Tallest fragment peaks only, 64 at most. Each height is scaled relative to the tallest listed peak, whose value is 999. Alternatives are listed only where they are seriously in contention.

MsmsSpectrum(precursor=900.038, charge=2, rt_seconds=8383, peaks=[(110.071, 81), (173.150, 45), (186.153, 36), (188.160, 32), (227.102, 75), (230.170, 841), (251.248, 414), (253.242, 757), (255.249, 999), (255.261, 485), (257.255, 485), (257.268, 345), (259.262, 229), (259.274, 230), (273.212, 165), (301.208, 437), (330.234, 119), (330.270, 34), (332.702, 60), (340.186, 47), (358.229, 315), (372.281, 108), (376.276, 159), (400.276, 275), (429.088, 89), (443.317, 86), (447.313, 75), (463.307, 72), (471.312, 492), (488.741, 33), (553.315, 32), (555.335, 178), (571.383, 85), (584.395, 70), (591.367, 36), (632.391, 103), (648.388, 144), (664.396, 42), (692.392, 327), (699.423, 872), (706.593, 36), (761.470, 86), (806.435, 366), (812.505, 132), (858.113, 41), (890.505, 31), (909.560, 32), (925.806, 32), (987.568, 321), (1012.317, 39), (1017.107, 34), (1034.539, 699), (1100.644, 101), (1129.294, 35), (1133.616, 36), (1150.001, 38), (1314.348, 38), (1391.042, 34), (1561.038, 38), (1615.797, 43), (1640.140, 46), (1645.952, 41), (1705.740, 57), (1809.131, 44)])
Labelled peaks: 376.276 -> y1; 463.307 -> y2; 591.367 -> y3; 648.388 -> y4; 761.470 -> y5; 890.505 -> y6; 987.568 -> y7; 1100.644 -> y8; 301.208 -> b1; 400.276 -> b2; 471.312 -> b3; 584.395 -> b4; 699.423 -> b5; 812.505 -> b6; 909.560 -> b7; 273.212 -> a1; 372.281 -> a2; 443.317 -> a3; 340.186 -> internal LPE; 230.170 -> cleaved tag
Sequence: (tmt)-AVALDLPELGQSK(tmt)
Reliability: 99%
Modifications: a TMT 6/10/11-plex tag on the N-terminus and a TMT 6/10/11-plex tag on K13
Matched intensity: 38%
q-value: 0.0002
Taxon: Cyprinodon variegatus
Order not fixed by the main ion series: none

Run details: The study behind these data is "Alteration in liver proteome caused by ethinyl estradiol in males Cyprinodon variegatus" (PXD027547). Taxon: Cyprinodon variegatus. Recorded for this sample: run type: fraction series; material: liver; sex: male; TMT mix: 5 ethinyl estradiol 100 ng/L pools and 5 solvent control (DMSO) pools; time: 7 days exposure. Proteolysis was carried out with trypsin. MS/MS acquired on LTQ Orbitrap Elite.